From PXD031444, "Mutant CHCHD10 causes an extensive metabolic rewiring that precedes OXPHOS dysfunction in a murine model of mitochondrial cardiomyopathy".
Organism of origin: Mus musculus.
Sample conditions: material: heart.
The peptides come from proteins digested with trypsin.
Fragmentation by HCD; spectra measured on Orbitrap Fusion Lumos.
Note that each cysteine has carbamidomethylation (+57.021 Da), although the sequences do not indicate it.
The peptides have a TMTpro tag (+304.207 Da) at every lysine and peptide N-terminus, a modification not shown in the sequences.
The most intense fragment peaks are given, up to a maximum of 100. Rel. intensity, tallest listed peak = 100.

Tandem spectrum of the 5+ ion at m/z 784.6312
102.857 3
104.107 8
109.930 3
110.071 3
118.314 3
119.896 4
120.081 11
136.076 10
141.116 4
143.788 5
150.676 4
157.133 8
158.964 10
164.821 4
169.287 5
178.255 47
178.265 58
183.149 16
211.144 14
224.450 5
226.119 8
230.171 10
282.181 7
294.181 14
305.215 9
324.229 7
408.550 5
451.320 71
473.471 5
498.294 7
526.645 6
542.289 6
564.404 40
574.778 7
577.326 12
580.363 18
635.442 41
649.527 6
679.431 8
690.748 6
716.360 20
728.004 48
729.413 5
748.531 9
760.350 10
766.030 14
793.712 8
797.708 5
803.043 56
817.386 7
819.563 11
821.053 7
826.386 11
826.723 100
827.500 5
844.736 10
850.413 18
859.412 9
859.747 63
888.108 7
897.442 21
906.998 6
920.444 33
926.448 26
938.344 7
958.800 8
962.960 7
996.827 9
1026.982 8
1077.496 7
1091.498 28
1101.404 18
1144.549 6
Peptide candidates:
1. LYAESYERDPSGHDQEPQAVLSPLIAIALK (confidence 99%)
Theoretical neutral mass: 3918.1024 Da; Cleavages seen: 16 of 29; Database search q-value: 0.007; Source protein: Phosphoglucomutase-like protein 5 (Pgm5, Q8BZF8); Residues the ladder does not order: L1-D9, P10-D14
Assignments:
110.07 H immonium
136.08 Y immonium
183.15 internal PL-28
211.14 internal PL
226.12 internal PQ
305.22 cleaved tag
324.23 internal PLI
451.32 y1
564.40 y2
635.44 y3
716.36 b9^2
728.00 b16^3
748.53 y4
760.35 b17^3
803.04 b18^3
819.56 y5
826.72 b19^3
859.75 b20^3
897.44 b21^3
926.45 b22^3
958.80 b23^3
962.96 b14^2
1026.98 b15^2
1091.50 b16^2